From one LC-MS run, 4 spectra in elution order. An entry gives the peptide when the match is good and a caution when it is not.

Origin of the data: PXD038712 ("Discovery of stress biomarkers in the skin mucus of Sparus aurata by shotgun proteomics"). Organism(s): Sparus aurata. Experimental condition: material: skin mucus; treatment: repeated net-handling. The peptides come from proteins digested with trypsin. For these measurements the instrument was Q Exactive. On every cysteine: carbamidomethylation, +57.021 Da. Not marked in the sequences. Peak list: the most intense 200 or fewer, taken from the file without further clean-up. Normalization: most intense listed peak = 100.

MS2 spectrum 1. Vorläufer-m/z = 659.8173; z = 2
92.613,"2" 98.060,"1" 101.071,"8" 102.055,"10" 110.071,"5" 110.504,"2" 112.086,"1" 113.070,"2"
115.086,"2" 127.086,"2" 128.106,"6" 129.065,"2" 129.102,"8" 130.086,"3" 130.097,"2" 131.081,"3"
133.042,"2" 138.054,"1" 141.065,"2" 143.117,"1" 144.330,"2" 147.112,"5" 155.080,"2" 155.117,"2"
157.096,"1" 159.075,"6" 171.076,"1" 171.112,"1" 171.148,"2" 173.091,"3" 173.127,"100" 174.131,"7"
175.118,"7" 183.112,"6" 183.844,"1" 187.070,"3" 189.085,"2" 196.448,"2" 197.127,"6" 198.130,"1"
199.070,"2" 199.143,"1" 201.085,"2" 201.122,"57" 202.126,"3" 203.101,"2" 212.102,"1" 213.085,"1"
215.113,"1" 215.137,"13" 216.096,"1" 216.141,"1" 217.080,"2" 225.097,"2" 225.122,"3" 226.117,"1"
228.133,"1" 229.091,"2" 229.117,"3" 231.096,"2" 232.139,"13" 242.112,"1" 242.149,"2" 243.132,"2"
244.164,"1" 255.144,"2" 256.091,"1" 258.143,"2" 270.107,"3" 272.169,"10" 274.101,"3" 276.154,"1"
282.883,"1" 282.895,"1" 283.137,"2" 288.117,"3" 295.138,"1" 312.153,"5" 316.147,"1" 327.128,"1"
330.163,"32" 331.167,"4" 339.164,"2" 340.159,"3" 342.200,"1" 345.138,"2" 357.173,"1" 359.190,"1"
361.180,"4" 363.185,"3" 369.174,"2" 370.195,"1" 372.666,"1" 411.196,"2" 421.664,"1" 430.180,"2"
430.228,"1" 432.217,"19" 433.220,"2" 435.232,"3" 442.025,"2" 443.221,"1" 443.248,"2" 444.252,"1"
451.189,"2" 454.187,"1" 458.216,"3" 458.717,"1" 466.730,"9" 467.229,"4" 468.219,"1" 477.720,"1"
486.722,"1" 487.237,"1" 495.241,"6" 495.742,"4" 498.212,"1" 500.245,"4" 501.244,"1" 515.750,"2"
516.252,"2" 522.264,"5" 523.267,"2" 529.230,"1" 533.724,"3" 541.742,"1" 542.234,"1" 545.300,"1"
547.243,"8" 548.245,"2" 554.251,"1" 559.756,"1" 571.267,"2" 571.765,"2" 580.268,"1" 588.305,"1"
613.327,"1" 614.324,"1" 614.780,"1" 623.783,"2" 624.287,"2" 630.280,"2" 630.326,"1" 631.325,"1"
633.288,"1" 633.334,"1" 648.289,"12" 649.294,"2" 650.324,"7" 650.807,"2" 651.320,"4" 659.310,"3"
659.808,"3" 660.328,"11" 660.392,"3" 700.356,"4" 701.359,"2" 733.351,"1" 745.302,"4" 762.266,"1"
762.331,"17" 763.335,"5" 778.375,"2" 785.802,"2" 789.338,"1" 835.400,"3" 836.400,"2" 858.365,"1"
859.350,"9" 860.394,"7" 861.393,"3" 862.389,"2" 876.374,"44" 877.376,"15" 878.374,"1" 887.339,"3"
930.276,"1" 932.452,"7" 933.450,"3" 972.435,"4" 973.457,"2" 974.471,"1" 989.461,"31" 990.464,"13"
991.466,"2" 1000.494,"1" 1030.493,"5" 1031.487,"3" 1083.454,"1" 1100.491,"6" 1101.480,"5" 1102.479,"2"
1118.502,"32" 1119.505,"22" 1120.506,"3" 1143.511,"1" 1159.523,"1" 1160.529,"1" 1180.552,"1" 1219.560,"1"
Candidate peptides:
1. ASEGLCSLHSEK selected as M+1 [possible]
2. ASEGICSLHSEK selected as M+1 [possible]
Precursor neutral mass: 1317.620 Da (M+1 peak)
Annotation (first sequence): 102.055 -> E immonium, 110.071 -> H immonium, 129.102 -> y1-H2O, 130.086 -> y1-NH3, 131.081 -> a2, 133.042 -> C(cam) immonium, 141.065 -> b2-H2O, 147.112 -> y1, 159.075 -> b2, 258.143 -> y2-H2O, 270.107 -> b3-H2O, 276.154 -> y2, 288.117 -> b3, 327.128 -> b4-H2O, 345.138 -> b4, 363.185 -> y3, 430.228 -> a5, 458.216 -> b5, 487.237 -> y8++, 500.245 -> y4, 501.244 -> y4 isotope, 515.750 -> y9++, 516.252 -> y9++ isotope, 571.267 -> y10-H2O++, 571.765 -> y10-H2O++ isotope, 580.268 -> y10++, 613.327 -> y5, 614.780 -> y11-H2O++, 623.783 -> y11++, 624.287 -> y11++ isotope, 700.356 -> y6, 701.359 -> y6 isotope, 860.394 -> y7, 861.393 -> y7 isotope, 862.389 -> y7 2nd isotope, 1030.493 -> y9, 1031.487 -> y9 isotope, 1159.523 -> y10, 1160.529 -> y10 isotope
Likely also present: TVEINNTDAEGR, charge 2, m/z 659.82; its peaks: 175.118 -> y1, 201.122 -> b2, 232.139 -> y2, 330.163 -> b3, 361.180 -> y3, 432.217 -> y4, 443.248 -> b4, 547.243 -> y5, 648.289 -> y6, 762.331 -> y7, 876.374 -> y8, 989.461 -> y9, 1118.502 -> y10

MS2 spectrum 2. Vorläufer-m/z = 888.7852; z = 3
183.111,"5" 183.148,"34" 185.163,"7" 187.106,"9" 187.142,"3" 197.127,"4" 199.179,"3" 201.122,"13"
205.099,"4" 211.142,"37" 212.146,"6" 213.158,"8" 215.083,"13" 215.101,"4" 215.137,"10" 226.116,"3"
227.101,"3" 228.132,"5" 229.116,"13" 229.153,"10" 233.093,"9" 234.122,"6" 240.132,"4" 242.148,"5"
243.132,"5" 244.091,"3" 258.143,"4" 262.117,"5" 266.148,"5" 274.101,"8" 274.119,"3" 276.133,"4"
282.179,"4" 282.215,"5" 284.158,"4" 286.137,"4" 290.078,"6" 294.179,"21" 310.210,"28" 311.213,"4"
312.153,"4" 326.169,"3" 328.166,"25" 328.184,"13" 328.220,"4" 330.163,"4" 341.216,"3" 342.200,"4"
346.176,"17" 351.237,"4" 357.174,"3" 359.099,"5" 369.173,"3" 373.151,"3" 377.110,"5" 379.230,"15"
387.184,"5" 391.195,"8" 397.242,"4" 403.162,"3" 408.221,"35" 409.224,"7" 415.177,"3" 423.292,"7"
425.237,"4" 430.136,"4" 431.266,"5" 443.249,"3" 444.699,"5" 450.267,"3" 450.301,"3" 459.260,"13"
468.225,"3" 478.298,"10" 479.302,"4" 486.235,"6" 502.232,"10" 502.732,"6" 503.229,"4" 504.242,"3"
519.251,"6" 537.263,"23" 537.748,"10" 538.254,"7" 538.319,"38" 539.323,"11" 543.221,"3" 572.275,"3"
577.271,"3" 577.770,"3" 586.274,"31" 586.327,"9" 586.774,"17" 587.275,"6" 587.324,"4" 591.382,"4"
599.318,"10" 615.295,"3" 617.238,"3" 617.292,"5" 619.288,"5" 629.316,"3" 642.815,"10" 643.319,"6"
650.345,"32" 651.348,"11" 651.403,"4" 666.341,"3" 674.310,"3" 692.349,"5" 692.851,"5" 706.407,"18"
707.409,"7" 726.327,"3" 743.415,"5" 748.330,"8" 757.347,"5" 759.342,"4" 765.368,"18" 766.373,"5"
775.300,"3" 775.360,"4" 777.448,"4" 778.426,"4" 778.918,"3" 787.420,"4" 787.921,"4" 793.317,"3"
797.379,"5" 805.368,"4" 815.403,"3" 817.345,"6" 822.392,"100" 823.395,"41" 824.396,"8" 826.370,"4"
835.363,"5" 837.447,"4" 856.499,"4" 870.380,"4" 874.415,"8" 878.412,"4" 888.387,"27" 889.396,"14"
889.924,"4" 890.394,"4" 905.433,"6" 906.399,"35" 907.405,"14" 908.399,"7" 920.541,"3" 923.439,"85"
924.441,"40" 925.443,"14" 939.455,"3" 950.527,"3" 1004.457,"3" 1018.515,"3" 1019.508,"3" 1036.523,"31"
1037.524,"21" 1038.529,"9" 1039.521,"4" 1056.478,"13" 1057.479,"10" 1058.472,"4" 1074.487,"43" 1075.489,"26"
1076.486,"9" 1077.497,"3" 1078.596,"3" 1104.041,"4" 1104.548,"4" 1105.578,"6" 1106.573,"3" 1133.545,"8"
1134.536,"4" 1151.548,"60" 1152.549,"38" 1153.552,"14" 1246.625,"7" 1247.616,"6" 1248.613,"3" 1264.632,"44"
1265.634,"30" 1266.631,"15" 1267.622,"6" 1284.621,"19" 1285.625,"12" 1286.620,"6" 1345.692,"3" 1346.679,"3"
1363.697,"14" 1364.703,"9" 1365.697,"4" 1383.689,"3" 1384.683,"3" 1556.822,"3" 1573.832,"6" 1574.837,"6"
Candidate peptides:
1. MTLLCESAPAP(+15.99)LVLDLTGDLENFK selected as M+1 [probable]
2. MTLLCESAP(+15.99)APLVLDLTGDLENFK selected as M+1 [unlikely]
Chemical formula: C117H191N27O39S2; Monoisotopic mass: 2662.3234 Da; Taxon: Sparus aurata; Precursor neutral mass: 2663.334 Da (M+1 peak)
Annotation (first sequence): 185.163 -> LV-CO internal, 187.142 -> TL-CO internal, 197.127 -> TL-H2O internal, 201.122 -> LD-CO internal, 205.099 -> a2, 213.158 -> LV internal, 215.083 -> b2-H2O, 215.137 -> TL internal, 229.116 -> LD internal, 233.093 -> b2, 234.122 -> NF-CO internal, 240.132 -> APA internal, 243.132 -> LE internal, 244.091 -> EN internal, 262.117 -> NF internal, 274.101 -> TGD internal, 274.119 -> LC internal, 286.137 -> GDL internal, 290.078 -> CE internal, 294.179 -> y2, 310.210 -> TLL-H2O internal, 311.213 -> TLL-H2O internal isotope, 312.153 -> DLT-H2O internal, 328.166 -> b3-H2O, 328.184 -> VLD internal, 328.220 -> TLL internal, 330.163 -> DLT internal, 342.200 -> LDL internal, 346.176 -> b3, 357.174 -> LEN internal, 359.099 -> CES-H2O internal, 377.110 -> CES internal, 387.184 -> DLTG internal, 391.195 -> y3-NH3, 397.242 -> AP(+15.99)LV internal, 403.162 -> LCE internal, 408.221 -> y3, 409.224 -> y3 isotope, 415.177 -> GDLE internal, 431.266 -> a4, 443.249 -> LDLT internal, 459.260 -> b4, 504.242 -> LENF internal, 519.251 -> y4-H2O, 537.263 -> y4, 619.288 -> b5, 650.345 -> y5, 651.348 -> y5 isotope, 748.330 -> b6, 765.368 -> y6, 766.373 -> y6 isotope, 805.368 -> y7-NH3, 817.345 -> b7-H2O, 822.392 -> y7, 823.395 -> y7 isotope, 824.396 -> y7 2nd isotope, 835.363 -> b7, 905.433 -> y8-H2O, 906.399 -> b8, 907.405 -> b8 isotope, 923.439 -> y8, 924.441 -> y8 isotope, 925.443 -> y8 2nd isotope, 1018.515 -> y9-H2O, 1036.523 -> y9, 1037.524 -> y9 isotope, 1038.529 -> y9 2nd isotope, 1056.478 -> b10-H2O, 1057.479 -> b10-H2O isotope, 1074.487 -> b10, 1075.489 -> b10 isotope, 1076.486 -> b10 2nd isotope, 1077.497 -> b10 3rd isotope, 1133.545 -> y10-H2O, 1151.548 -> y10, 1152.549 -> y10 isotope, 1153.552 -> y10 2nd isotope, 1246.625 -> y11-H2O, 1264.632 -> y11, 1265.634 -> y11 isotope, 1266.631 -> y11 2nd isotope, 1345.692 -> y12-H2O, 1346.679 -> y12-NH3, 1363.697 -> y12, 1364.703 -> y12 isotope, 1365.697 -> y12 2nd isotope

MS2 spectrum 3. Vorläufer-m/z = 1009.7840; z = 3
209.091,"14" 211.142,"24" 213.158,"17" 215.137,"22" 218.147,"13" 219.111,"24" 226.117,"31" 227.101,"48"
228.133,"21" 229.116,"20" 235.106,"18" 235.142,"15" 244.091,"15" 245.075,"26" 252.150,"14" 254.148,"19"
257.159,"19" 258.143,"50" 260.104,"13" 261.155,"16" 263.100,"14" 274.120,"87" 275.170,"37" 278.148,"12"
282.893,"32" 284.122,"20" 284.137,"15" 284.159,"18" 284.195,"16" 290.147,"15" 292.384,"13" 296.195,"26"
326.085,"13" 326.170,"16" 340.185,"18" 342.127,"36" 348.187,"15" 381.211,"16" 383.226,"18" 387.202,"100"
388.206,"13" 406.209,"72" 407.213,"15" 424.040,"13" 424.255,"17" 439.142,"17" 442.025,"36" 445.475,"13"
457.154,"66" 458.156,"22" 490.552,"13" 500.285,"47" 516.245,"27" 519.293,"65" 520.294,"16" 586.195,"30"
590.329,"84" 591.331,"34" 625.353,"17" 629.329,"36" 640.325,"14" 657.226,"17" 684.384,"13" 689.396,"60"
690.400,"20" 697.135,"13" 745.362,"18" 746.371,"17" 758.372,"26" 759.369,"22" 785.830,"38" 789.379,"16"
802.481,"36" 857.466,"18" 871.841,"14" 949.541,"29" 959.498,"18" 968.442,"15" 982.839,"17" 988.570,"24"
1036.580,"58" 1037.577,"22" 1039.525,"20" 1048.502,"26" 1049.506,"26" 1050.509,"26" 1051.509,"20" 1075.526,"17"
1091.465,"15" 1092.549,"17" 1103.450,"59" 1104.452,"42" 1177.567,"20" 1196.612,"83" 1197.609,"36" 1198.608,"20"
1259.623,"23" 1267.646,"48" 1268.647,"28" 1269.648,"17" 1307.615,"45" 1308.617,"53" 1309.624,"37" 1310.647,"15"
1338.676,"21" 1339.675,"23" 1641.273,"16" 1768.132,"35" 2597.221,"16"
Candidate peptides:
1. ICLLEEDDDPEDDEAACSFLVALMQK selected as M+1 [confident]
Chemical formula: C127H200N30O49S3; Monoisotopic mass: 3025.3243 Da; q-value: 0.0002; Precursor neutral mass: 3026.330 Da (M+1 peak)
Annotation: 257.159 -> y2-H2O, 258.143 -> y2-NH3, 274.120 -> b2, 275.170 -> y2, 284.195 -> LVA internal, 342.127 -> DPE internal, 348.187 -> SFL internal, 387.202 -> b3, 388.206 -> b3 isotope, 406.209 -> y3, 407.213 -> y3 isotope, 457.154 -> DDPE internal, 458.156 -> DDPE internal isotope, 500.285 -> b4, 516.245 -> CLLE internal, 519.293 -> y4, 520.294 -> y4 isotope, 586.195 -> PEDDE internal, 590.329 -> y5, 591.331 -> y5 isotope, 629.329 -> b5, 689.396 -> y6, 690.400 -> y6 isotope, 758.372 -> b6, 759.369 -> b6 isotope, 802.481 -> y7, 949.541 -> y8, 1036.580 -> y9, 1037.577 -> y9 isotope, 1103.450 -> b9, 1104.452 -> b9 isotope, 1196.612 -> y10, 1197.609 -> y10 isotope, 1198.608 -> y10 2nd isotope, 1267.646 -> y11, 1268.647 -> y11 isotope, 1269.648 -> y11 2nd isotope, 1338.676 -> y12, 1339.675 -> y12 isotope

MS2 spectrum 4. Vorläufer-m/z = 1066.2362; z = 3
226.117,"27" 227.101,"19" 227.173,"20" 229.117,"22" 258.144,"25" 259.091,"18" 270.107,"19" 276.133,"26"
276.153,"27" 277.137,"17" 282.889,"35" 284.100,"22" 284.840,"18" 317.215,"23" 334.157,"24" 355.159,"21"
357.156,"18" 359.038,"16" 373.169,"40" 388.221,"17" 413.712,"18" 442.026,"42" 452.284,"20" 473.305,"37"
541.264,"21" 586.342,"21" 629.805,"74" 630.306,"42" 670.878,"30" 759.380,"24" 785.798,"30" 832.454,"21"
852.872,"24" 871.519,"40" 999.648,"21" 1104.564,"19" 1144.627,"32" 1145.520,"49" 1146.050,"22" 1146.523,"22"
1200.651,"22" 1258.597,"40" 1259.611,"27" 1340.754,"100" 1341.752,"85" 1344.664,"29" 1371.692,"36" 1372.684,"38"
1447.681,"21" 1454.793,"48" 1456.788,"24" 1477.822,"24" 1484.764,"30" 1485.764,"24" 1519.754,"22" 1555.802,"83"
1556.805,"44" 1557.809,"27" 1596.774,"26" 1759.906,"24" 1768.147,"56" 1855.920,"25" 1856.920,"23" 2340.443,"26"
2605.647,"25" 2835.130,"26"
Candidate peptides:
1. DGTMTVRPATDLLLAWNPVCLGLVEGVIGK selected as M+1 [probable]
Chemical formula: C142H235N37O42S2; Monoisotopic mass: 3194.6832 Da; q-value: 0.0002; Taxon: Sparus aurata; Precursor neutral mass: 3195.687 Da (M+1 peak)
Annotation: 317.215 -> y3, 357.156 -> PVC internal, 473.305 -> y5, 629.805 -> b12++, 630.306 -> b12++ isotope, 670.878 -> y13++, 871.519 -> y9, 1144.627 -> y11, 1145.520 -> b11, 1146.523 -> b11 isotope, 1258.597 -> b12, 1340.754 -> y13, 1341.752 -> y13 isotope, 1371.692 -> b13, 1372.684 -> b13 isotope, 1454.793 -> y14, 1484.764 -> b14, 1485.764 -> b14 isotope, 1555.802 -> b15, 1556.805 -> b15 isotope, 1557.809 -> b15 2nd isotope, 1855.920 -> b17, 1856.920 -> b17 isotope